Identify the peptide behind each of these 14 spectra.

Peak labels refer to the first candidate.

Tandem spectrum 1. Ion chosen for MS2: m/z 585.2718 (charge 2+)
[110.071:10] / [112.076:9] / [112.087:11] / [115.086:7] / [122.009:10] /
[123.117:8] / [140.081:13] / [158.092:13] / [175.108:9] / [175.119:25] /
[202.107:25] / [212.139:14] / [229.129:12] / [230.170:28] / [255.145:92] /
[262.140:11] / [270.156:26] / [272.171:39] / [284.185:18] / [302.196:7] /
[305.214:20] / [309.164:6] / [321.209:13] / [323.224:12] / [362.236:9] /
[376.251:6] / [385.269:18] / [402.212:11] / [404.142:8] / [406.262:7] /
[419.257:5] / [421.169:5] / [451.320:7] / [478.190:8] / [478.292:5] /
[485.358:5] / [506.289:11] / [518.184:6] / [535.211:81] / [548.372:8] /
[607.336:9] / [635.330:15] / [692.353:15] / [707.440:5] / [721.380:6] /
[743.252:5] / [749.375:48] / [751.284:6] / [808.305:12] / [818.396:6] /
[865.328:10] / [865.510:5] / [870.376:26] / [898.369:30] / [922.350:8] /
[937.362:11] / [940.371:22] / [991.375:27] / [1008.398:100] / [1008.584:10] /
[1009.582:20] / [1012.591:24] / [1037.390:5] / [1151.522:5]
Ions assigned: 175.12: y1 +R, 272.17: y2 +P, 421.17: y3 +C[+45.9877], 478.19: y4 +G, 535.21: y5 +G, 751.28: y7 +SE, 808.31: y8 +G, 362.24: b1 +[+304.2071]-G, 419.26: b2 +G, 506.29: b3 +S, 635.33: b4 +E, 692.35: b5 +G, 749.38: b6 +G, 898.37: b7 +C[+45.9877], 158.09: y1-NH3, 255.15: y2-NH3, 404.14: y3-NH3, 518.18: y5-NH3, 478.29: a3, 607.34: a4, 721.38: a6, 870.38: a7, 112.09: imm. R-NH3, 305.21: intact tag
Interpretation: [+304.2071]-GGSEGGC[+45.9877]PR (90%)

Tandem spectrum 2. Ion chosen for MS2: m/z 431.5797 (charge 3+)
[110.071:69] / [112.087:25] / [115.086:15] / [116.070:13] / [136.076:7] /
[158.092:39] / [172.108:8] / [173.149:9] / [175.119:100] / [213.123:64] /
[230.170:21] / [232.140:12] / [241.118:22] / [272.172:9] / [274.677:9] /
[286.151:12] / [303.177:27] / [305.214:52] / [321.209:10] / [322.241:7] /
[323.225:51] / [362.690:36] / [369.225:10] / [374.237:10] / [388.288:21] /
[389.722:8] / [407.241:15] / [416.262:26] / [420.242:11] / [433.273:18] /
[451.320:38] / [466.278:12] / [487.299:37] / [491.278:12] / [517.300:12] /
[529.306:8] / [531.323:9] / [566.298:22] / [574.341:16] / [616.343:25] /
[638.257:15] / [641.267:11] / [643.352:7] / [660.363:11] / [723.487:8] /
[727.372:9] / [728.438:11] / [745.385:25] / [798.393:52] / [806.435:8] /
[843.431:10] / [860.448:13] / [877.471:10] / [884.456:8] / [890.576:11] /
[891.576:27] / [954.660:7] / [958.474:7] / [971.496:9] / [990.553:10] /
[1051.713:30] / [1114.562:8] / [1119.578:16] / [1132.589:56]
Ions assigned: 175.12: y1 +R, 232.14: y2 +G, 303.18: y3 +A, 416.26: y4 +L, 487.30: y5 +A, 616.34: y6 +E, 745.39: y7 +E, 274.68: b2^2+ +[+304.2071]-SR, 806.44: b4 +EE, 877.47: b5 +A, 990.55: b6 +L, 158.09: y1-NH3, 286.15: y3-NH3, 727.37: y7-H2O, 884.46: y8-NH3, 531.32: b2-NH3, 660.36: b3-NH3, 860.45: b5-NH3, 112.09: imm. R-NH3, 305.21: intact tag
Interpretation: [+304.2071]-SREEALAGR (99%)
Formula: C47[13C]7H94N16[15N]2O18; Calculated monoisotopic mass: 1291.7169 Da; Intensity explained: 36%

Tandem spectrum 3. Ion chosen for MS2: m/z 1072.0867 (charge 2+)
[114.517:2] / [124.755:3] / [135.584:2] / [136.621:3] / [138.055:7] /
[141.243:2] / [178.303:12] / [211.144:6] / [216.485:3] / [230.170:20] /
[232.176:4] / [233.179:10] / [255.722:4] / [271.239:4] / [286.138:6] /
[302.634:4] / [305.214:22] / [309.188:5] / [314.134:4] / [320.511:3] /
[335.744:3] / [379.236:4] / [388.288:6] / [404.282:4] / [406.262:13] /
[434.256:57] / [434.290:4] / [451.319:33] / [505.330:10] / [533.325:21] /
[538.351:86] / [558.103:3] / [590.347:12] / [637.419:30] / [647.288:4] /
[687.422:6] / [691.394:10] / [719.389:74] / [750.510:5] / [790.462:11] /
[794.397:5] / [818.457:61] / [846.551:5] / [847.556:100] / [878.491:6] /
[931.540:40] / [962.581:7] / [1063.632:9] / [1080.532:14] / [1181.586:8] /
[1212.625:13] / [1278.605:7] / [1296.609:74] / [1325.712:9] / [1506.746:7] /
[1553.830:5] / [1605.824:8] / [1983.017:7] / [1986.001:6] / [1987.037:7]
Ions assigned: 451.32: y1 +K[+304.2071], 538.35: y2 +S, 637.42: y3 +V, 750.51: y4 +L, 847.56: y5 +P, 962.58: y6 +D, 1063.63: y7 +T, 1212.63: y8 +C[+45.9877], 1325.71: y9 +L, 1553.83: y11 +EV, 434.26: b1 +[+304.2071]-E, 533.33: b2 +V, 590.35: b3 +G, 719.39: b4 +E, 818.46: b5 +V, 931.54: b6 +L, 1080.53: b7 +C[+45.9877], 1181.59: b8 +T, 1296.61: b9 +D, 1506.75: b11 +PL, 1605.82: b12 +V, 434.29: y1-NH3, 1278.61: b9-H2O, 406.26: a1, 505.33: a2, 691.39: a4, 790.46: a5, 211.14: internal PL, 286.14: internal VGE, 314.13: internal TDP, 305.21: intact tag
Interpretation: [+304.2071]-EVGEVLC[+45.9877]TDPLVSK[+304.2071] (90%)

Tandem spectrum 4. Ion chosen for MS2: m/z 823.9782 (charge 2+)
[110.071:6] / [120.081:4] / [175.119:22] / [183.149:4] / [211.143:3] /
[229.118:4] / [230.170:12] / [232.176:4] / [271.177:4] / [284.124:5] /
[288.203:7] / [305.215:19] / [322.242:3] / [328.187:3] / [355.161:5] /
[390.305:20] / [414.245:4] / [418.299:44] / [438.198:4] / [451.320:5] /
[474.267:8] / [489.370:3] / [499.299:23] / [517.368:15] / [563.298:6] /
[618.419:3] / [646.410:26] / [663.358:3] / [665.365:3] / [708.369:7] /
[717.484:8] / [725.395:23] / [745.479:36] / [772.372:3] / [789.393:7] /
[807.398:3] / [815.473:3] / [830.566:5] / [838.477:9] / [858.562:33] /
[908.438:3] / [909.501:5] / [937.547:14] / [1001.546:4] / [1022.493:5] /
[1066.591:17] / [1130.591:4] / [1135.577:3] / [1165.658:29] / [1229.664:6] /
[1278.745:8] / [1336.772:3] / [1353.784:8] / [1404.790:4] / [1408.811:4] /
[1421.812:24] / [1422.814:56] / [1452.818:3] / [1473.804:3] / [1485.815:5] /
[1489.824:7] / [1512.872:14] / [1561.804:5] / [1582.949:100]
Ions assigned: 175.12: y1 +R, 288.20: y2 +L, 563.30: y5 +GAM[+15.9949], 789.39: y7 +PE, 1001.55: y9 +VI, 1130.59: y10 +E, 1229.66: y11 +V, 418.30: b1 +[+304.2071]-L, 517.37: b2 +V, 646.41: b3 +E, 745.48: b4 +V, 858.56: b5 +I, 271.18: y2-NH3, 499.30: y5-CH4SO, 725.40: y7-CH4SO, 772.37: y7-NH3, 838.48: y8-CH4SO, 937.55: y9-CH4SO, 1066.59: y10-CH4SO, 1165.66: y11-CH4SO, 390.31: a1, 489.37: a2, 618.42: a3, 717.48: a4, 830.57: a5, 815.47: prec-NH3^2+, 284.12: internal PEG, 328.19: internal VEV, 355.16: internal PEGA, 305.22: intact tag
Interpretation: [+304.2071]-LVEVIPEGAM[+15.9949]LR (99%)
Formula: C67[13C]7H128N16[15N]2O21S; Calculated monoisotopic mass: 1645.9398 Da; Intensity explained: 55%

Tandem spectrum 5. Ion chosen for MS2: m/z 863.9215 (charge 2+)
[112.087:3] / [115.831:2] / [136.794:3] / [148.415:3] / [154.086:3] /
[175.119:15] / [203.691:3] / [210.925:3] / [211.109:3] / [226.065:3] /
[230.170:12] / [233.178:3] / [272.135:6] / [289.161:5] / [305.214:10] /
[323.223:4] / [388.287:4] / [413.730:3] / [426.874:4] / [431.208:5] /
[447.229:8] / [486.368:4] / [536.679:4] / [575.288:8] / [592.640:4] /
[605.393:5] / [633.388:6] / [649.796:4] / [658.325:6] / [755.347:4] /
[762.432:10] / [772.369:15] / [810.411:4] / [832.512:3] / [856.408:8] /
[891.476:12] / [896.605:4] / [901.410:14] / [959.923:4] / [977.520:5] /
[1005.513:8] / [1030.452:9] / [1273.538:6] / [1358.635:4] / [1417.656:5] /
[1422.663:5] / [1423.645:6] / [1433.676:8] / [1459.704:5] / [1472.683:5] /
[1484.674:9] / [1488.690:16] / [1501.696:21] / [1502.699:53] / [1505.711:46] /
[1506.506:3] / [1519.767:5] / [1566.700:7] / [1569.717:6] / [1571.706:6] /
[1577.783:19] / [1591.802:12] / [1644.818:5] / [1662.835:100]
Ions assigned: 175.12: y1 +R, 289.16: y2 +N, 447.23: y4 +SA, 575.29: y5 +Q, 633.39: b3 +[+42.0106]-TGK[+304.2071], 762.43: b4 +E, 891.48: b5 +E, 1005.51: b6 +N, 272.14: y2-NH3, 658.33: y6-CH4SO, 772.37: y7-CH4SO, 901.41: y8-CH4SO, 1030.45: y9-CH4SO, 1519.77: y11-CH4SO, 605.39: a3, 977.52: a6, 112.09: imm. R-NH3, 305.21: intact tag
Interpretation: [+42.0106]-TGK[+304.2071]EENM[+15.9949]QSANR (90%)
Formula: C62[13C]7H116N20[15N]2O27S; Calculated monoisotopic mass: 1725.8277 Da; Intensity explained: 25%

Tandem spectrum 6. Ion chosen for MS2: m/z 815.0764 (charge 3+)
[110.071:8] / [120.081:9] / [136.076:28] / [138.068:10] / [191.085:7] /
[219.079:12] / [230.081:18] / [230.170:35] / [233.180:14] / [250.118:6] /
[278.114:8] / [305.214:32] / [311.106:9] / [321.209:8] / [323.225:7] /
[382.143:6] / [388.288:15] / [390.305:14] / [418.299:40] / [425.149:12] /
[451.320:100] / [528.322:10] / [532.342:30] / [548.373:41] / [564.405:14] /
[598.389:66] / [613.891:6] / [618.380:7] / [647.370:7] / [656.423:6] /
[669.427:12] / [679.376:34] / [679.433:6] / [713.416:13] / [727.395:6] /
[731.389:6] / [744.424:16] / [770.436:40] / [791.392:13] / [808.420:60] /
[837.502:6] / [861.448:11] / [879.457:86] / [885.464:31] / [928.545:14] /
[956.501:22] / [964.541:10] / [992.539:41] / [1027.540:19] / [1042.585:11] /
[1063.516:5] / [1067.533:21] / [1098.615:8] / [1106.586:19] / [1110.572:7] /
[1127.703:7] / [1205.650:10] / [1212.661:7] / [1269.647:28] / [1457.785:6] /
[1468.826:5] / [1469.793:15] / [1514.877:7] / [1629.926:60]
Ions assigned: 451.32: y1 +K[+304.2071], 598.39: y2 +F, 713.42: y3 +D, 770.44: y4 +G, 885.46: y5 +D, 956.50: y6 +A, 1027.54: y7 +A, 418.30: b1 +[+304.2071]-L, 532.34: b2 +N, 679.38: b3 +M[+15.9949], 808.42: b4 +E, 879.46: b5 +A, 992.54: b6 +I, 1106.59: b7 +N, 1269.65: b8 +Y, 1110.57: y8-CH4SO, 744.42: b4-CH4SO, 791.39: b4-NH3, 861.45: b5-H2O, 928.55: b6-CH4SO, 1042.59: b7-CH4SO, 1205.65: b8-CH4SO, 390.31: a1, 964.54: a6, 191.09: internal M[+15.9949]A-CO, 219.08: internal M[+15.9949]A, 250.12: internal NY-CO, 278.11: internal NY, 311.11: internal YM[+15.9949], 382.14: internal YM[+15.9949]A, 425.15: internal NYM[+15.9949], 120.08: imm. F, 136.08: imm. Y, 305.21: intact tag
Interpretation: [+304.2071]-LNM[+15.9949]EAINYM[+15.9949]AADGDFK[+304.2071] (99%)
Formula: C94[13C]14H169N21[15N]4O34S2; Calculated monoisotopic mass: 2442.2056 Da; Intensity explained: 69%

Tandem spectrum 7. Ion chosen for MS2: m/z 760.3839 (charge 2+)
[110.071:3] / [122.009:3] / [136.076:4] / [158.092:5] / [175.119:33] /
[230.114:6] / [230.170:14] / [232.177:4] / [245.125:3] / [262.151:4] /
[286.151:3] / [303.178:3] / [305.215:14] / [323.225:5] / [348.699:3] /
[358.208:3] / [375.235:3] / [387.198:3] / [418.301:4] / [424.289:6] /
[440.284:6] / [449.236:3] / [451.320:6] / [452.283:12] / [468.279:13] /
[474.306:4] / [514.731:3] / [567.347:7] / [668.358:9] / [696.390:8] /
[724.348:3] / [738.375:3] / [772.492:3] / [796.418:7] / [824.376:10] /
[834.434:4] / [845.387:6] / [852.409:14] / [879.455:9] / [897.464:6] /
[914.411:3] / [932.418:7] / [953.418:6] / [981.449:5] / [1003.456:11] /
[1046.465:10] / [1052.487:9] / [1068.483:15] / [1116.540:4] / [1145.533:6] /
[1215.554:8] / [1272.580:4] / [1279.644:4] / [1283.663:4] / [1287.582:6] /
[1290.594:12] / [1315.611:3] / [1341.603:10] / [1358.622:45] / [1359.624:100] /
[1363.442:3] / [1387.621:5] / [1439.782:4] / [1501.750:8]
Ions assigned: 175.12: y1 +R, 262.15: y2 +S, 375.24: y3 +L, 474.31: y4 +V, 724.35: y6 +TC[+45.9877], 852.41: y7 +Q, 981.45: y8 +E, 1068.48: y9 +S, 452.28: b1 +[+304.2071]-F, 668.36: b3 +SE, 796.42: b4 +Q, 897.46: b5 +T, 1046.47: b6 +C[+45.9877], 1145.53: b7 +V, 158.09: y1-NH3, 245.13: y2-NH3, 358.21: y3-NH3, 879.46: b5-H2O, 424.29: a1, 305.22: intact tag
Interpretation: [+304.2071]-FSEQTC[+45.9877]VLSR (90%)

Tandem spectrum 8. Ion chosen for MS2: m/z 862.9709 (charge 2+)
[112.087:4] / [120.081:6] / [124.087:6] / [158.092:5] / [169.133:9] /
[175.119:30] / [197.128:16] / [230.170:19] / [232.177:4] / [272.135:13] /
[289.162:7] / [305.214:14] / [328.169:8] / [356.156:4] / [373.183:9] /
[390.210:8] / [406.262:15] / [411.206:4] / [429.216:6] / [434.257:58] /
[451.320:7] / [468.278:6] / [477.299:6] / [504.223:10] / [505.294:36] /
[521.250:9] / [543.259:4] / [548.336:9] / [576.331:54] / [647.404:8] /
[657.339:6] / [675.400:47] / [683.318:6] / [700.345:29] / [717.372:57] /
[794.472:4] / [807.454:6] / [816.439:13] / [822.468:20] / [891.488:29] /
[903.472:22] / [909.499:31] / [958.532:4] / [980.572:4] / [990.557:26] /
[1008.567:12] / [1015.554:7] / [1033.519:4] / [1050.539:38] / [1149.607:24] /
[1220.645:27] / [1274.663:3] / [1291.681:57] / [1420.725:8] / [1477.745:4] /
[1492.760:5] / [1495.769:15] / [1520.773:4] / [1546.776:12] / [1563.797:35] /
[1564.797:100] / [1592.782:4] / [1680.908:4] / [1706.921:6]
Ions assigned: 175.12: y1 +R, 289.16: y2 +N, 390.21: y3 +T, 521.25: y4 +M, 717.37: y6 +PV, 816.44: y7 +V, 903.47: y8 +S, 1050.54: y9 +F, 1149.61: y10 +V, 1220.65: y11 +A, 1291.68: y12 +A, 434.26: b1 +[+304.2071]-E, 505.29: b2 +A, 576.33: b3 +A, 675.40: b4 +V, 822.47: b5 +F, 909.50: b6 +S, 1008.57: b7 +V, 158.09: y1-NH3, 272.14: y2-NH3, 373.18: y3-NH3, 504.22: y4-NH3, 700.35: y6-NH3, 1033.52: y9-NH3, 1274.66: y12-NH3, 891.49: b6-H2O, 990.56: b7-H2O, 406.26: a1, 477.30: a2, 548.34: a3, 647.40: a4, 794.47: a5, 980.57: a7, 169.13: internal VP-CO, 197.13: internal VP, 328.17: internal PVM, 429.22: internal PVMT, 543.26: internal PVMTN, 112.09: imm. R-NH3, 120.08: imm. F, 305.21: intact tag
Interpretation: [+304.2071]-EAAVFSVPVMTNR (99%)
Formula: C70[13C]7H126N18[15N]2O22S; Calculated monoisotopic mass: 1723.9252 Da; Intensity explained: 74%

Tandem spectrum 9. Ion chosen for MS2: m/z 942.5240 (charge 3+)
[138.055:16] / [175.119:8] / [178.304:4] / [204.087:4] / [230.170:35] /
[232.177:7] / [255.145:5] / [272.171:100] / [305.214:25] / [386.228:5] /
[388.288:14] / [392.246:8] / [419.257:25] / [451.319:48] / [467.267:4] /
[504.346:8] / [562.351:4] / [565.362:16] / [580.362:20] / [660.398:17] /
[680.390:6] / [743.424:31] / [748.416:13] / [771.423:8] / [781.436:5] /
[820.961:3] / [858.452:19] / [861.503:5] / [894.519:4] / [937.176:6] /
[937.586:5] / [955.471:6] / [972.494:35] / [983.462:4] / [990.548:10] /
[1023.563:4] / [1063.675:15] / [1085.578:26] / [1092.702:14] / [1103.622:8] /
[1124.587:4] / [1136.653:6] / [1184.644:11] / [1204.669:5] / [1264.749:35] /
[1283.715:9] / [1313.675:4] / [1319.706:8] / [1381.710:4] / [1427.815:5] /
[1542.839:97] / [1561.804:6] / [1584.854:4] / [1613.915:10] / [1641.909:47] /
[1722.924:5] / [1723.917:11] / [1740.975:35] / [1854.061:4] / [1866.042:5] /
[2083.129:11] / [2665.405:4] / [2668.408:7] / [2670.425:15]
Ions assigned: 451.32: y1 +K[+304.2071], 580.36: y2 +E, 743.42: y3 +Y, 858.45: y4 +D, 972.49: y5 +N, 1085.58: y6 +I, 1184.64: y7 +V, 1283.72: y8 +V, 1561.80: y10 +YD, 419.26: b1 +[+304.2071]-N, 660.40: b3 +IQ, 1092.70: b4 +K[+304.2071], 1264.75: b6 +GD, 1427.82: b7 +Y, 1542.84: b8 +D, 1641.91: b9 +V, 1740.98: b10 +V, 1854.06: b11 +I, 2083.13: b13 +ND, 562.35: y2-H2O, 955.47: y5-NH3, 1381.71: y9-NH3, 504.35: a2, 1613.92: a9, 305.21: intact tag
Interpretation: [+304.2071]-NIQK[+304.2071]GDYDVVINDYEK[+304.2071] (99%)
Formula: C108[13C]21H204N24[15N]6O39; Calculated monoisotopic mass: 2824.5429 Da; Intensity explained: 58%

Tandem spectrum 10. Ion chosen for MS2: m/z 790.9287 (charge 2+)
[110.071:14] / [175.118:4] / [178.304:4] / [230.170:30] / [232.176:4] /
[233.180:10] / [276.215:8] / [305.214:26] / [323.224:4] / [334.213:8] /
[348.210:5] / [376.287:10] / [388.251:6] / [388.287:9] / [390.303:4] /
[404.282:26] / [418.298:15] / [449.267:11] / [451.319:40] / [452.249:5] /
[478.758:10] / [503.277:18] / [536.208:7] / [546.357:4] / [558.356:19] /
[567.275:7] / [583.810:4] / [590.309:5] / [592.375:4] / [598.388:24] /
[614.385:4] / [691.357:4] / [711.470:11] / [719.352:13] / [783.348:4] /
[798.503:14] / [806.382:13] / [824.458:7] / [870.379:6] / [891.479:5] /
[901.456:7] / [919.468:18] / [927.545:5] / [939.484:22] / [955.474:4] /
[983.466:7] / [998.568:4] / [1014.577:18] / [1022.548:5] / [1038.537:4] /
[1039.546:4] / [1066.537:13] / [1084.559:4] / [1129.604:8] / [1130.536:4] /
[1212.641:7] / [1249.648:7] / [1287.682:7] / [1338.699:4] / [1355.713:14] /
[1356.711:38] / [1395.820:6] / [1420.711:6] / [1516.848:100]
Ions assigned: 451.32: y1 +K[+304.2071], 598.39: y2 +F, 711.47: y3 +L, 798.50: y4 +S, 927.55: y5 +E, 1014.58: y6 +S, 1129.60: y7 +D, 452.25: b1 +[+304.2071]-M[+15.9949], 567.28: b2 +D, 783.35: b4 +SE, 870.38: b5 +S, 983.47: b6 +L, 1130.54: b7 +F, 503.28: b2-CH4SO, 590.31: b3-CH4SO, 719.35: b4-CH4SO, 806.38: b5-CH4SO, 919.47: b6-CH4SO, 1066.54: b7-CH4SO, 955.47: a6, 305.21: intact tag
Interpretation: [+304.2071]-M[+15.9949]DSESLFK[+304.2071] (99%)
Formula: C57[13C]14H115N11[15N]4O22S; Calculated monoisotopic mass: 1579.8413 Da; Intensity explained: 36%

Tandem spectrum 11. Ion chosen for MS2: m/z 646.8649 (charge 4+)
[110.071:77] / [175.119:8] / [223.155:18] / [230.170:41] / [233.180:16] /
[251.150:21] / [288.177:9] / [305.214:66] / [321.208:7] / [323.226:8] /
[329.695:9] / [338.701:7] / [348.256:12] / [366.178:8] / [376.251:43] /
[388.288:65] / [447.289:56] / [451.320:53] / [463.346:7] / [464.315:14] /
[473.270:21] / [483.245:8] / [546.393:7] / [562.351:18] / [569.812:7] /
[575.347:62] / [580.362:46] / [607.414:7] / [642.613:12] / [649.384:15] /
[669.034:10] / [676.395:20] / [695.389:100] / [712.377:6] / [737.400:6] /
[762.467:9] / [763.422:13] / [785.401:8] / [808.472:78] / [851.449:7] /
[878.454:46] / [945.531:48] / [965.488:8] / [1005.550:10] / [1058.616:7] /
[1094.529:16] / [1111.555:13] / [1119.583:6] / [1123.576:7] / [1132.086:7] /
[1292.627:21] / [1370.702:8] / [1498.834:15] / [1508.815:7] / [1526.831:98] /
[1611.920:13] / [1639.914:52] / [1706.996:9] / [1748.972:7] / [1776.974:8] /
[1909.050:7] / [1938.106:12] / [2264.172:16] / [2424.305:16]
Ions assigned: 451.32: y1 +K[+304.2071], 580.36: y2 +E, 695.39: y3 +D, 808.47: y4 +L, 945.53: y5 +H, 473.27: y5^2+, 1058.62: y6 +I, 1707.00: y9 +SEK[+304.2071], 1909.05: y11 +SD, 1005.55: y12^2+ +T, 376.25: b1 +[+304.2071]-A, 447.29: b2 +A, 575.35: b3 +Q, 676.40: b4 +T, 763.42: b5 +S, 878.45: b6 +D, 965.49: b7 +S, 1094.53: b8 +E, 1526.83: b9 +K[+304.2071], 1639.91: b10 +I, 1776.97: b11 +H, 669.03: b13^3+ +LD, 562.35: y2-H2O, 1508.82: b9-H2O, 348.26: a1, 1498.83: a9, 1611.92: a10, 1748.97: a11, 642.61: prec-NH3^4+, 223.16: internal IH-CO, 251.15: internal IH, 366.18: internal HLD, 546.39: internal K[+304.2071]I, 649.38: internal SEK[+304.2071], 762.47: internal SEK[+304.2071]I, 110.07: imm. H, 305.21: intact tag
Interpretation: [+304.2071]-AAQTSDSEK[+304.2071]IHLDEK[+304.2071] (99%)
Formula: C93[13C]21H189N23[15N]6O37; Calculated monoisotopic mass: 2583.4326 Da; Intensity explained: 76%

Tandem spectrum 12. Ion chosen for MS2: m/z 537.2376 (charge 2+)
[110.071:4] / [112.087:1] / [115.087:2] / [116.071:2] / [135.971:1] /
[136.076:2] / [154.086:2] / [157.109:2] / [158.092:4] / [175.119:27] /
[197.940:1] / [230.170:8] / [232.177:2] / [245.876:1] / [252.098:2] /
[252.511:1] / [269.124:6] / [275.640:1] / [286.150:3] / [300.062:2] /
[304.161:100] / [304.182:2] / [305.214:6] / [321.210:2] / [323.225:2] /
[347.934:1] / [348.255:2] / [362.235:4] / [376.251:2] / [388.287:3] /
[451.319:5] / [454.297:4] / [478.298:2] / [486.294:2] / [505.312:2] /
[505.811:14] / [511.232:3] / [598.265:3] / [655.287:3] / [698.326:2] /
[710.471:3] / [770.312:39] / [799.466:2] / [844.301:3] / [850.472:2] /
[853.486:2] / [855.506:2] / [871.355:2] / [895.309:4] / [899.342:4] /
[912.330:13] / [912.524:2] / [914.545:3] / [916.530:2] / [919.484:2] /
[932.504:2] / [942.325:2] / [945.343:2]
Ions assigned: 175.12: y1 +R, 304.16: y2 +E, 362.24: b1 +[+304.2071]-G, 511.23: b2 +C[+45.9877], 598.27: b3 +S, 655.29: b4 +G, 770.31: b5 +D, 157.11: y1-H2O, 158.09: y1-NH3, 286.15: y2-H2O, 112.09: imm. R-NH3, 305.21: intact tag
Interpretation: [+304.2071]-GC[+45.9877]SGDER (90%)

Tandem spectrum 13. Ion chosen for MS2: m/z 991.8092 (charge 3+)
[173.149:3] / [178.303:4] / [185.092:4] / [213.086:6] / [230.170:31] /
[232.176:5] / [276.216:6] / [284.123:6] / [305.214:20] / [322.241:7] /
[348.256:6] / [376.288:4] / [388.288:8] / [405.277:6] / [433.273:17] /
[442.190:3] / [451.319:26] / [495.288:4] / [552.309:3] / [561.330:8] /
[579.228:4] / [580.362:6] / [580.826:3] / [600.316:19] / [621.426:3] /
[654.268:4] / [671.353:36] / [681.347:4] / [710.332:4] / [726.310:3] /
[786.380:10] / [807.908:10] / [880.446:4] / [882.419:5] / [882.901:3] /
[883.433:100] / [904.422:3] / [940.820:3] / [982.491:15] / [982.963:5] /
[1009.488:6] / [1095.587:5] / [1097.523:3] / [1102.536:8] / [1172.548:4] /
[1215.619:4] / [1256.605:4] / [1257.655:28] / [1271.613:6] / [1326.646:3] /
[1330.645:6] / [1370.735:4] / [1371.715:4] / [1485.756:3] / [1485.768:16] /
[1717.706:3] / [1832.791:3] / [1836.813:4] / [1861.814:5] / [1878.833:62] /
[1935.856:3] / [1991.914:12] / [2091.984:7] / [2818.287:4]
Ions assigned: 451.32: y1 +K[+304.2071], 600.32: y2 +C[+45.9877], 671.35: y3 +A, 786.38: y4 +D, 883.43: y5 +P, 1095.59: y7 +IV, 433.27: b1 +[+304.2071]-Q, 561.33: b2 +Q, 710.33: b3 +C[+45.9877], 1257.66: b5 +K[+304.2071]D, 1370.74: b6 +I, 1485.77: b7 +D, 807.91: b8^2+ +E, 1878.83: b10 +C[+45.9877]D, 1991.91: b11 +I, 1861.81: b10-NH3, 405.28: a1, 185.09: internal PD-CO, 213.09: internal PD, 284.12: internal PDA, 305.21: intact tag
Interpretation: [+304.2071]-QQC[+45.9877]K[+304.2071]DIDEC[+45.9877]DIVPDAC[+45.9877]K[+304.2071] (90%)

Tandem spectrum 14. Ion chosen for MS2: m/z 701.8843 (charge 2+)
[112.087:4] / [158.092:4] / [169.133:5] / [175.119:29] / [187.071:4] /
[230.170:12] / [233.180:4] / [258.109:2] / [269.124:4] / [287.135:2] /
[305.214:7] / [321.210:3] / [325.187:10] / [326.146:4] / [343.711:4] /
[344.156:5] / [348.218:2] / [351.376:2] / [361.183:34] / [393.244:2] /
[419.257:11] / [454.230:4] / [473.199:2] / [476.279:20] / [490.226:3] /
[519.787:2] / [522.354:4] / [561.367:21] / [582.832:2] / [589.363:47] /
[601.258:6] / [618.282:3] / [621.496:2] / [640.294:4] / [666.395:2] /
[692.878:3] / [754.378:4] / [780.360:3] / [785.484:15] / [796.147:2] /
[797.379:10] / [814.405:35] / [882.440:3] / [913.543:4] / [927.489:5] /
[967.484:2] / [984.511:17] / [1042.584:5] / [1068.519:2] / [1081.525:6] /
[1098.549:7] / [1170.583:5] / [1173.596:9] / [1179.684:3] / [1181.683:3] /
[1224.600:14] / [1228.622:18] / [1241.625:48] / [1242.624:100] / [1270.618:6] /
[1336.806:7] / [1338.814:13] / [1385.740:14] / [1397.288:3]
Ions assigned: 175.12: y1 +R, 361.18: y3 +GE, 490.23: y4 +E, 618.28: y5 +Q, 814.41: y7 +PV, 927.49: y8 +L, 984.51: y9 +G, 419.26: b1 +[+304.2071]-N, 476.28: b2 +G, 589.36: b3 +L, 785.48: b5 +PV, 913.54: b6 +Q, 1042.58: b7 +E, 158.09: y1-NH3, 287.14: y2-NH3, 344.16: y3-NH3, 473.20: y4-NH3, 601.26: y5-NH3, 797.38: y7-NH3, 967.48: y9-NH3, 561.37: a3, 692.88: prec-H2O^2+, 187.07: internal EG, 258.11: internal QE, 325.19: internal PVQ, 454.23: internal PVQE, 640.29: internal PVQEGE, 112.09: imm. R-NH3, 305.21: intact tag
Interpretation: [+304.2071]-NGLPVQEGER (99%)
Formula: C53[13C]7H100N16[15N]2O20; Calculated monoisotopic mass: 1401.7537 Da; Intensity explained: 50%

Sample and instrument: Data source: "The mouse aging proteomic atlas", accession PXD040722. The analysed material came from Mus musculus. Proteomic atlas of aging across eight mouse tissues (aorta, brain, heart, kidney, liver, lung, gastrocnemius muscle, abdominal skin) from male mice aged 6, 15, 24 and 30 months, with 4 biological replicates per age. Whole-tissue lysates and, for five tissues, a low-soluble protein-enriched fraction were analysed with TMT16plex labelling, so each multiplexed run combines all ages. Digestion of the proteins employed trypsin. The data come from Orbitrap Fusion Lumos.